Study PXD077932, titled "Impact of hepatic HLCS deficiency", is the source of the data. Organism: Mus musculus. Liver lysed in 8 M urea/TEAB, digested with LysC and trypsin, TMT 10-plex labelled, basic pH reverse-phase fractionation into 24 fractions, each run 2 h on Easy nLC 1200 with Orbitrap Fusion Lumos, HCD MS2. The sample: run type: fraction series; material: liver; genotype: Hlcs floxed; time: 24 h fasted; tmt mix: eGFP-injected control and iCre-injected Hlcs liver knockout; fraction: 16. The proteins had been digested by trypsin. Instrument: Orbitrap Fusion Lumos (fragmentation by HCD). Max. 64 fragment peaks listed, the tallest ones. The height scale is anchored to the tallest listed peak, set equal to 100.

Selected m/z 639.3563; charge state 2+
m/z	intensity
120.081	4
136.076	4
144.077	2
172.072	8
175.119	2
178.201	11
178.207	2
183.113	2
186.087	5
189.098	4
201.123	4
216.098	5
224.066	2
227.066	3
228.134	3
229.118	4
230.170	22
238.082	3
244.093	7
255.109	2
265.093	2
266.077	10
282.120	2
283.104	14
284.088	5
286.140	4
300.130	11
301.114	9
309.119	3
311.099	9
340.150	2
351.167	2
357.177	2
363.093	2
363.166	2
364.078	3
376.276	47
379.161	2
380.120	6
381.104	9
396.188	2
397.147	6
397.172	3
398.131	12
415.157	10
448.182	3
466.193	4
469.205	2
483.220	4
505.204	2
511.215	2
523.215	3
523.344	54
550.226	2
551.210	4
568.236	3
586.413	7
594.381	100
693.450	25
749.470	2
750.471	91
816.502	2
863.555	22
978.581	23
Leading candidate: NGQDLGVAFK(+229.16)
ID confidence: 0.99
Modifications: a TMT 6/10/11-plex tag on K10
Elemental formula: C54[13C]4H93N14[15N]O17
Share of listed intensity explained: 79%
Bond coverage: 8 of 9
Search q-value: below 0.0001
From protein: Heterogeneous nuclear ribonucleoprotein U (Hnrnpu, Q8VEK3)
Residues: 400-409
Species: Mus musculus
Precursor neutral mass: 1276.698 Da
Peaks accounted for:
120.081	4	F immonium
136.076	4	none
144.077	2	a2
172.072	8	b2
175.119	2	none
178.201	11	none
178.207	2	none
183.113	2	none
186.087	5	internal-GQ
189.098	4	none
201.123	4	internal-DL-CO
216.098	5	internal-QD-CO
224.066	2	none
227.066	3	none
228.134	3	internal-GVA
229.118	4	internal-DL
230.170	22	intact tag
238.082	3	none
244.093	7	internal-QD
255.109	2	none
265.093	2	none
266.077	10	none
282.120	2	b3-H2O
283.104	14	b3-NH3
284.088	5	none
286.140	4	internal-DLG
300.130	11	b3
301.114	9	internal-GQD
309.119	3	none
311.099	9	none
340.150	2	none
351.167	2	none
357.177	2	internal-QDL
363.093	2	none
363.166	2	none
364.078	3	none
376.276	47	y1
379.161	2	none
380.120	6	none
381.104	9	none
396.188	2	none
397.147	6	b4-H2O
397.172	3	none
398.131	12	b4-NH3
415.157	10	b4
448.182	3	none
466.193	4	none
469.205	2	none
483.220	4	none
505.204	2	none
511.215	2	b5-NH3
523.215	3	none
523.344	54	y2
550.226	2	none
551.210	4	none
568.236	3	b6-NH3
586.413	7	none
594.381	100	y3
693.450	25	y4
749.470	2	none
750.471	91	y5
816.502	2	none
863.555	22	y6
978.581	23	y7